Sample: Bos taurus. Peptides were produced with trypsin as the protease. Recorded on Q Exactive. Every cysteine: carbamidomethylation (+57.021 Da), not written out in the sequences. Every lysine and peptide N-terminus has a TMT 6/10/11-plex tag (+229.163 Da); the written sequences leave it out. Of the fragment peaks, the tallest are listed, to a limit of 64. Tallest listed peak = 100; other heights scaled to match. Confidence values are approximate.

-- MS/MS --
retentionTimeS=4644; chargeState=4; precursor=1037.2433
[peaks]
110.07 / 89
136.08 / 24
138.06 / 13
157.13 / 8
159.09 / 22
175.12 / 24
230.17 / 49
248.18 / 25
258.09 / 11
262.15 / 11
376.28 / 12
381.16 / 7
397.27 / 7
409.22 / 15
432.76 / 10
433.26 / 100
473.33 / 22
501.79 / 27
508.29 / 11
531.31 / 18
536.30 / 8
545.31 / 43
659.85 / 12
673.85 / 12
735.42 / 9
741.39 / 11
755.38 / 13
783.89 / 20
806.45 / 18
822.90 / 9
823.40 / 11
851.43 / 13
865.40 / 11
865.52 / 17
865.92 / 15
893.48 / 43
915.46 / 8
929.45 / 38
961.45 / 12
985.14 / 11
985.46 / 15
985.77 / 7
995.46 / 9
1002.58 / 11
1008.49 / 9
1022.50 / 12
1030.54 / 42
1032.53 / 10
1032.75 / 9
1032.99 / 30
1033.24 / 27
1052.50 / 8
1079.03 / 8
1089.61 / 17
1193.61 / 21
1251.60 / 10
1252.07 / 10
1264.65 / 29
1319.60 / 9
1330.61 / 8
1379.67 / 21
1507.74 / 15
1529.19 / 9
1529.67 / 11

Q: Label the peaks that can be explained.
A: 175.12 [y1]; 262.15 [y2]; 409.22 [y3]; 508.29 [y4]; 735.42 [y6]; 806.45 [y7]; 893.48 [y8]; 1030.54 [y9]; 1193.61 [y10]; 1264.65 [y11]; 1379.67 [y12]; 1507.74 [y13]; 822.90 [y14++]; 995.46 [y17++]; 1529.19 [y25++]; 865.52 [b3]; 433.26 [b3++]; 1002.58 [b4]; 501.79 [b4++]; 1089.61 [b5]; 545.31 [b5++]; 673.85 [b7++]; 755.38 [b8++]; 783.89 [b9++]; 929.45 [b11++]; 1022.50 [b12++]; 1079.03 [b13++]; 1251.60 [b16++]; 961.45 [b19+++]; 536.30 [b5-H2O++]; 1032.75 [prec-H2O++++]; 1032.99 [prec-NH3++++]; 258.09 [internal PC]; 110.07 [imm H]; 136.08 [imm Y]; 159.09 [imm W]; 230.17 [intact tag]; 823.40 [y14++ iso1]; 1033.24 [prec-NH3++++ iso1]

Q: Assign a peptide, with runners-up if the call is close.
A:
  YKDHSPCYGYQWLSEEHQDAYHSANLVFSR - firm, 99%

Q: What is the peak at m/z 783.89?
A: That's b9++ at m/z 783.89, in other words the first 9 residues (YKDHSPCYG), charge 2+.

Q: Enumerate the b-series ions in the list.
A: b3, b4, b5, b7, b8, b9, b11, b12, b13, b16 and b19.